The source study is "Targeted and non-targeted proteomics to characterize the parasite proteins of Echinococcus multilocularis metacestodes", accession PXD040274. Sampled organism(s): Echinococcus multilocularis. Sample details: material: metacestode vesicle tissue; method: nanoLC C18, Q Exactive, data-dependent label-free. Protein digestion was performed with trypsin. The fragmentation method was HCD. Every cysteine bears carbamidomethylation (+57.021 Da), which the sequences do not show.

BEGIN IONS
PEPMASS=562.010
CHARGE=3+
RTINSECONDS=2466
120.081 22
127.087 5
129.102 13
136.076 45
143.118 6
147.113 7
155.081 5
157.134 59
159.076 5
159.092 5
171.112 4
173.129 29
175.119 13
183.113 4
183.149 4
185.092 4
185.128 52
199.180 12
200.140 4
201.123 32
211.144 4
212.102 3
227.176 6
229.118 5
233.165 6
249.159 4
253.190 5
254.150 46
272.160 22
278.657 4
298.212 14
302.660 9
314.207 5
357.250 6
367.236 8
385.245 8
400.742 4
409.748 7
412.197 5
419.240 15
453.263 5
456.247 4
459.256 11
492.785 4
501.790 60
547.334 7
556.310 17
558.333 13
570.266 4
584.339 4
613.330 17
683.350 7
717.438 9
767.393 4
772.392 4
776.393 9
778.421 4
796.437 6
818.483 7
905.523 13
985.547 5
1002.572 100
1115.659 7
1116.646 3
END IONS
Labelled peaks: 120.081 = F immonium | 143.118 = int GL-CO | 157.134 = a2+ | 159.076 = int AS | 171.112 = int GL | 173.129 = int SL-CO | 175.119 = y1+ | 183.113 = int SL-H2O | 183.149 = int LP-CO | 185.092 = int PS | 185.128 = b2+ | 199.180 = int LI-CO | 201.123 = int SL | 211.144 = int LP | 227.176 = int LI | 254.150 = int IAS-H2O | 272.160 = int IAS | 298.212 = b3+ | 314.207 = int SLL | 385.245 = int LIAS | 400.742 = y7-H2O++ | 409.748 = y7++ | 419.240 = y3+ | 453.263 = y8++ | 456.247 = int PSTGL | 492.785 = y9-H2O++ | 501.790 = y9++ | 547.334 = y4+ | 558.333 = y10++ | 584.339 = int PSTGLK | 717.438 = y6+ | 818.483 = y7+ | 905.523 = y8+ | 985.547 = y9-NH3+ | 1002.572 = y9+ | 1115.659 = y10+
Interpretation: ALIASLLPSTGLKPFR
Probability: 0.98
Runners-up: none
Modifications: none
Calculated monoisotopic mass: 1683.0083 Da
Bond coverage: 10 of 15
From protein: Paraplegin (EmuJ_000927200, A0A068YHB9)
Protein positions: 571-586
Observed mass: 1683.008 Da